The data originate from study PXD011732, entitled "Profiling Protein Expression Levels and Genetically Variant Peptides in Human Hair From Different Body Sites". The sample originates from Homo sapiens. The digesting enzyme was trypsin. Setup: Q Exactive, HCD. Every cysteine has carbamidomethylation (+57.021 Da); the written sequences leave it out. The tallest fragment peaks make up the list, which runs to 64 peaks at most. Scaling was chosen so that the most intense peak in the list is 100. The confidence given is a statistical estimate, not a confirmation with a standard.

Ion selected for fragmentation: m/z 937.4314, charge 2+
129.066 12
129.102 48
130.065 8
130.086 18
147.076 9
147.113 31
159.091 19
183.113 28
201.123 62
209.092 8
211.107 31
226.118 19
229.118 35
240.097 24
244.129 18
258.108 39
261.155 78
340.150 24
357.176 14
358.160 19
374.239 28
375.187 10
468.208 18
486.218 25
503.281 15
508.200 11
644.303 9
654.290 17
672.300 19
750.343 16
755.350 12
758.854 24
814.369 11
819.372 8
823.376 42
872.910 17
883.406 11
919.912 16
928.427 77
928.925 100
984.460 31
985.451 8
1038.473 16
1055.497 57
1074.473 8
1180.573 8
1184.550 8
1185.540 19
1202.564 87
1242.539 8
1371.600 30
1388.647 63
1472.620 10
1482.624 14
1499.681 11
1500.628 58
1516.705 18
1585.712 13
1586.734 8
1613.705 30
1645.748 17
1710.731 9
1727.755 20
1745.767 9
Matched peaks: no ion series assigned
Interpretation: not identified